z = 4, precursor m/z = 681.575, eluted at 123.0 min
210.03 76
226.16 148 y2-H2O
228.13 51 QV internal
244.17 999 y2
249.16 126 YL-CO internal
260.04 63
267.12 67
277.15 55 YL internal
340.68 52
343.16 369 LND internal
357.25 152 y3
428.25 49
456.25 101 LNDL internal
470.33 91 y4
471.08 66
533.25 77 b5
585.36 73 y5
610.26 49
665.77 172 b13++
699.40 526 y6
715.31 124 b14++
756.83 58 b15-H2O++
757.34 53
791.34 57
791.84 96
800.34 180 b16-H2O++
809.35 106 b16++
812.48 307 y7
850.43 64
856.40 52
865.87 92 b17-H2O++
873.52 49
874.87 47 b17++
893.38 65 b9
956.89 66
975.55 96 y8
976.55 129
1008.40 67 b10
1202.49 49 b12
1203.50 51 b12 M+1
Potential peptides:
1. GFRGDGSTDN[Deamidated]GHQVTSMYLNDLLPK | 98%
Calculated mass: 2722.2657 Da | Bonds covered: 14 of 24 | Taxon: Leishmania tarentolae | Neutral mass: 2722.271 Da | Stretches of unproven order: G1-D5, G6-D9, G11-H12, T15-S16, P24-K25

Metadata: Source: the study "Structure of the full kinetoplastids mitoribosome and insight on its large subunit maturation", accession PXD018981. The study covers Leishmania tarentolae and Trypanosoma cruzi cruzi. Digested with trypsin. Setup: Q Exactive, HCD.